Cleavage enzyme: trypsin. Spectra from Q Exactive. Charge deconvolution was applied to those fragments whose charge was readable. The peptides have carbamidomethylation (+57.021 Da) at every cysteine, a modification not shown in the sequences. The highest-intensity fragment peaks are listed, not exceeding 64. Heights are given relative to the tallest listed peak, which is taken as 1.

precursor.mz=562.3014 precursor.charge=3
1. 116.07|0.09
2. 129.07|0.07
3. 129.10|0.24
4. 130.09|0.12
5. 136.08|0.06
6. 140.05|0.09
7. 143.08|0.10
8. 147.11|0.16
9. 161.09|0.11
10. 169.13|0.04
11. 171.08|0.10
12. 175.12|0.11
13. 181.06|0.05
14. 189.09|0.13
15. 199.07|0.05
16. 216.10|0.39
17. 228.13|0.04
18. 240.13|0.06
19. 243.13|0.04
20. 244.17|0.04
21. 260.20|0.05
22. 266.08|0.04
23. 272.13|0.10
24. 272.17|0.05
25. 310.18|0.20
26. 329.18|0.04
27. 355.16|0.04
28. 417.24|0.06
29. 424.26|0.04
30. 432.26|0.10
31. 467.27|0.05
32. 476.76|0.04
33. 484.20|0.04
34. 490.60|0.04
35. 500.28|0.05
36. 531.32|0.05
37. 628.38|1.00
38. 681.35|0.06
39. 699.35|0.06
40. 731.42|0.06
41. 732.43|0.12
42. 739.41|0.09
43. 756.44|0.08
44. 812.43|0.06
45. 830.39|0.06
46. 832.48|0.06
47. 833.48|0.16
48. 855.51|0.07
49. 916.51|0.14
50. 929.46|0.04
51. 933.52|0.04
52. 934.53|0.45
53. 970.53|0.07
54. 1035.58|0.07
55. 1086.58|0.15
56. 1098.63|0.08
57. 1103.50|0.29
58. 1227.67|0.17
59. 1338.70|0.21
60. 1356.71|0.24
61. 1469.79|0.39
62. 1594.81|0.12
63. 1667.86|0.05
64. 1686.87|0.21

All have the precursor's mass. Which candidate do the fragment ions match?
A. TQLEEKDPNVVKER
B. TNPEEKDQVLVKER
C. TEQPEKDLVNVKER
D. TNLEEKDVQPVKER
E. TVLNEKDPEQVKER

D
The b and y ion matches total 3 for A, 5 for B, 3 for C, 14 for D and 3 for E.

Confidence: near certain, 99%
What each peak is: 175.12 (y1) | 199.07 (b2-NH3) | 216.10 (b2) | 228.13 (internal NL) | 243.13 (internal LE) | 329.18 (b3) | 432.26 (y3) | 490.60 (y12^3+) | 531.32 (y4) | 628.38 (y5) | 739.41 (y6-NH3) | 756.44 (y6) | 830.39 (b7) | 929.46 (b8) | 970.53 (y8) | 1098.63 (y9) | 1227.67 (y10) | 1338.70 (y11-H2O) | 1356.71 (y11) | 1469.79 (y12)